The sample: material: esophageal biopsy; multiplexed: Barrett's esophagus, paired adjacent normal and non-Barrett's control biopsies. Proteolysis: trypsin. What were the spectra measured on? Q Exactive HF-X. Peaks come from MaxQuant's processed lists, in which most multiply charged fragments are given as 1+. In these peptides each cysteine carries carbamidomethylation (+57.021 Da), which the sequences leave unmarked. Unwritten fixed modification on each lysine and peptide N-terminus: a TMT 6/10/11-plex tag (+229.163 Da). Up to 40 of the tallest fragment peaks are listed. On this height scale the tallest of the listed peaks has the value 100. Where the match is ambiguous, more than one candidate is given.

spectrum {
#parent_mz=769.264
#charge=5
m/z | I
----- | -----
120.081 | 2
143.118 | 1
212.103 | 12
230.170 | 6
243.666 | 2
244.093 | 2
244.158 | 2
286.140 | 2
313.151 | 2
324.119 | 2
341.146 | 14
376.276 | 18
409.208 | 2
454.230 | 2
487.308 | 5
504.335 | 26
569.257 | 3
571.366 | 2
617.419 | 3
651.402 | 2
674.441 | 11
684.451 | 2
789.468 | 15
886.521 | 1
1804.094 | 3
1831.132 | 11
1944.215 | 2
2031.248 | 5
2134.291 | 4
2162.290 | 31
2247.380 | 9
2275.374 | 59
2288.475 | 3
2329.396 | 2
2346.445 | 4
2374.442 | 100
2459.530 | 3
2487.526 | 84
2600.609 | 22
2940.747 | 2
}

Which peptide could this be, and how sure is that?
VLEIPYKGKDLSMIVLLPNEIDGLQK [99%]

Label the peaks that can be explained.
int. PN at 212.10, tag ion at 230.17, int. NE at 244.09, y2-NH3^2 at 244.16, int. IDG at 286.14, int. PNE at 341.15, y1 at 376.28, int. LPNE at 454.23, y2-NH3 at 487.31, y2 at 504.34, int. PNEID at 569.26, b3 at 571.37, y3 at 617.42, y4 at 674.44, b4 at 684.45, y5 at 789.47, b10 at 1831.13, b11 at 1944.22, b12 at 2031.25, a13 at 2134.29, b13 at 2162.29, a14 at 2247.38, b14 at 2275.37, a15 at 2346.45, b15 at 2374.44, a16 at 2459.53, b16 at 2487.53, b17 at 2600.61, b20 at 2940.75

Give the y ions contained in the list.
y1, y2, y3, y4 and y5.

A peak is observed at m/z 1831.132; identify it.
m/z 1831.132 represents b10, namely the first 10 residues (VLEIPYKGKD), charge 1+.

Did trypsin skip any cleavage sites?
2 missed, following K7 and K9.